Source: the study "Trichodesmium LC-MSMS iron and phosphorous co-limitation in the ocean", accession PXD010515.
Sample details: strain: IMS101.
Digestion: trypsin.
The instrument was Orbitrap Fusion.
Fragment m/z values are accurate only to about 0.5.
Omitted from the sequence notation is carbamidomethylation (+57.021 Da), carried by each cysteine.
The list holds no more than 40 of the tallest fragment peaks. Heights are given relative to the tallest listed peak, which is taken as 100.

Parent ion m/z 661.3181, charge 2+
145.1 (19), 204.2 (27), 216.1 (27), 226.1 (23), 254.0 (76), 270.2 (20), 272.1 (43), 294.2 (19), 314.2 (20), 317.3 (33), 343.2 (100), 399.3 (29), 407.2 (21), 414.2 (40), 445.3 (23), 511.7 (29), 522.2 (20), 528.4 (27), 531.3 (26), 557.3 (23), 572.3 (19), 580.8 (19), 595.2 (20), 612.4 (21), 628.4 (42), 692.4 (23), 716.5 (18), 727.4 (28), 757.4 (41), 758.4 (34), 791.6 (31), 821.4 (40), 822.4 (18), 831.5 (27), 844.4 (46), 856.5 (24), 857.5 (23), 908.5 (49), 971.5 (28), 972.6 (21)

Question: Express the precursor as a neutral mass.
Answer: 1320.622 Da, i.e. (m/z − 1.00728) × 2.

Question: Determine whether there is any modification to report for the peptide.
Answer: The answer is yes: acetylation on the N-terminus and oxidation on M11.

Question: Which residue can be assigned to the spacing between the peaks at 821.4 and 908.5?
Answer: The gap amounts to 87.1; the matching residue is serine (S) at residue mass 87.0.

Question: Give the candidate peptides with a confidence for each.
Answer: [+42.0106]-TQAASPESTLM[+15.9949]K, probability 0.99

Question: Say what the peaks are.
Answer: b2-H2O = 254.0; b2 = 272.1; y2 = 294.2; b3 = 343.2; y3 = 407.2; b4 = 414.2; y5 = 595.2; b7 = 727.4; y7 = 821.4; y7 iso1 = 822.4; y8 = 908.5

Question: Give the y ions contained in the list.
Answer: y2, y3, y5, y7 and y8.

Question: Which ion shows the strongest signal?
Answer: The ion at m/z 343.2 is b3, corresponding to the first 3 residues (TQA), charge 1+.

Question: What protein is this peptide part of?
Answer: 4-hydroxybenzoate solanesyltransferase (plqA, Q119V4), residues 2 to 13.